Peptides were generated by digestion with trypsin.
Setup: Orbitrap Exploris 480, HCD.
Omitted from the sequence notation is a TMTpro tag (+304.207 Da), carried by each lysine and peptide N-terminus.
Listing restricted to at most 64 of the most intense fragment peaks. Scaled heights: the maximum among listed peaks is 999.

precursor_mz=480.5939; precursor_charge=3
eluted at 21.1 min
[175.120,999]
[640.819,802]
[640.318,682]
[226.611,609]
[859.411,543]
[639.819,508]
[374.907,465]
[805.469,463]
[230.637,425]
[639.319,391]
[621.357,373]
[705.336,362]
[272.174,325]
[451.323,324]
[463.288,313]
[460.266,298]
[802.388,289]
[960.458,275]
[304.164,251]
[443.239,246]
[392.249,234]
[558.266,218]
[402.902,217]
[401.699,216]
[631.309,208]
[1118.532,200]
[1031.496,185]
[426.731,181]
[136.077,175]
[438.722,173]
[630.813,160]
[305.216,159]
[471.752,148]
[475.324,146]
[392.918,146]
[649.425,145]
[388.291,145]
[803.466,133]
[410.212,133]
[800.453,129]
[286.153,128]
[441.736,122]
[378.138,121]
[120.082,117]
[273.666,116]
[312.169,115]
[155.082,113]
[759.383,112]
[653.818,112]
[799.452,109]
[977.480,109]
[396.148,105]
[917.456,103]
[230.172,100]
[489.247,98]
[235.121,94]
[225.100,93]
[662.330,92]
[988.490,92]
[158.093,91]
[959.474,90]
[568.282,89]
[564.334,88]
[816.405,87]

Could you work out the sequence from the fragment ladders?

The precursor ion at m/z 480.5939 carries charge 3+, so its neutral mass is 1438.760 Da.

From a start of water plus a proton (19.018), the y ions read from the C-terminal end:
y1 175.120: +156.102 = R
y2 304.164: +129.044 = E
y3 460.266: +156.102 = R
y(n) 977.480: +517.214 = a stretch that the mass alone does not identify
MH+ minus the last y ion: 462.29 = possibly A + S, or G + T, after taking off the terminal +304.21

From a start of one proton (1.007), the b ions read from the N-terminal end:
b1 392.249: +391.242 = S with the terminal +304.21
b2 463.288: +71.039 = A
b3 564.334: +101.046 = T
b4 621.357: +57.023 = G

Between the cleavages of b 621.357 and y 460.266, by the precursor mass: 359.15 = a stretch that the mass alone does not identify

Combined: SATG[gap 359.15]RER. These steps give only the mass of each gap.

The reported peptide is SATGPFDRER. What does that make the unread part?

359.15 = PFD (calculated 359.148)
Its calculated mass is 1438.749 Da, and the precursor gives 1438.760.

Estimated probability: 0.99
Identified fragments: 120.082 -> imm. F | 155.082 -> int(GP) | 158.093 -> y1-NH3+ | 175.120 -> y1+ | 230.637 -> y3++ | 286.153 -> y2-H2O+ | 304.164 -> y2+ | 305.216 -> whole tag | 392.249 -> b1+ | 401.699 -> y6-NH3++ | 410.212 -> y6++ | 438.722 -> y7++ | 443.239 -> y3-NH3+ | 460.266 -> y3+ | 463.288 -> b2+ | 489.247 -> y8++ | 558.266 -> y4-NH3+ | 564.334 -> b3+ | 621.357 -> b4+ | 705.336 -> y5-NH3+ | 802.388 -> y6-NH3+ | 859.411 -> y7-NH3+ | 959.474 -> y8-H2O+ | 960.458 -> y8-NH3+ | 977.480 -> y8+ | 1031.496 -> y9-NH3+